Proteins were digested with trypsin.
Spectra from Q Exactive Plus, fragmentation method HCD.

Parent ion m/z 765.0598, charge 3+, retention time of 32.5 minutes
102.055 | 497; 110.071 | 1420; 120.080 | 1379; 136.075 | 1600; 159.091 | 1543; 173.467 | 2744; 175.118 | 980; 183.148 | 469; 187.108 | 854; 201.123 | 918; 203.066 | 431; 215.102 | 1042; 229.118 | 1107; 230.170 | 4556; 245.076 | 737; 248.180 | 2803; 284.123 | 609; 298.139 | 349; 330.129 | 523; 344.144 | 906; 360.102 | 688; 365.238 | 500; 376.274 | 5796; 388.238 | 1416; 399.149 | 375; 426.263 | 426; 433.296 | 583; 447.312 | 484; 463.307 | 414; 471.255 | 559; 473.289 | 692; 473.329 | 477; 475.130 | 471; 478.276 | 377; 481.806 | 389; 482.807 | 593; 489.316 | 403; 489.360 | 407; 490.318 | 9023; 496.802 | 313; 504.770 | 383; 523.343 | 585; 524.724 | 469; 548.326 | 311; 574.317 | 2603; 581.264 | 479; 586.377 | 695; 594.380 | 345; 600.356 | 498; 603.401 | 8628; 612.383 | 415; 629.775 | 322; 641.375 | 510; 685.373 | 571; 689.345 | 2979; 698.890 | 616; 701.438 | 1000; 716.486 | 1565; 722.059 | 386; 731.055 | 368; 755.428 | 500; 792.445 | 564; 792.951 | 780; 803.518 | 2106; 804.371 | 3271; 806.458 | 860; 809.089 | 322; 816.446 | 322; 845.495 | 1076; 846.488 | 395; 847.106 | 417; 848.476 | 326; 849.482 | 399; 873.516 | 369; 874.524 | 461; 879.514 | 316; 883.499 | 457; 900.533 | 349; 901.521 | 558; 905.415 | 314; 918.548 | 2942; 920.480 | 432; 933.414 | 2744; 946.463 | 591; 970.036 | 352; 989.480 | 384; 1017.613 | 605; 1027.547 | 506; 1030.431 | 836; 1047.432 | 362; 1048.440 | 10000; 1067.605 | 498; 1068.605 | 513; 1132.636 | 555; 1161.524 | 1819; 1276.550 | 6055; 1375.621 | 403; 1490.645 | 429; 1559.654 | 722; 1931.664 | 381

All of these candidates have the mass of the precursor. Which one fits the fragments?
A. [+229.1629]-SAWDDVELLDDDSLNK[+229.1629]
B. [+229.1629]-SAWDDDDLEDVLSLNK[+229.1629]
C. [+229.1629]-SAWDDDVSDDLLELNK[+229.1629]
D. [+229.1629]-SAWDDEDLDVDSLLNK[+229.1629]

Select D ([+229.1629]-SAWDDEDLDVDSLLNK[+229.1629]).

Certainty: 99%
Peak labels: 1048.440 (b7) | 490.318 (y2) | 603.401 (y3) | 1276.550 (b9) | 376.274 (y1) | 230.170 (whole tag) | 804.371 (b5) | 689.345 (b4) | 918.548 (y6) | 933.414 (b6) | 574.317 (b3) | 803.518 (y5) | 1161.524 (b8) | 716.486 (y4) | 159.091 (immonium W) | 388.238 (b2) | 229.118 (internal DL) | 215.102 (internal DV) | 201.123 (internal SL) | 344.144 (internal DLD) | 187.108 (internal DV-28) | 1030.431 (b7-18) | 245.076 (internal DE) | 1559.654 (b12-18) | 586.377 (y3-17) | 473.289 (y2-17) | 360.102 (internal DDE) | 1017.613 (y7) | 901.521 (y6-17) | 1132.636 (y8) | 330.129 (internal DVD) | 102.055 (immonium E) | 475.130 (internal DDED) | 203.066 (internal DS) | 1490.645 (b11) | 1375.621 (b10) | 900.533 (y6-18) | 905.415 (a6)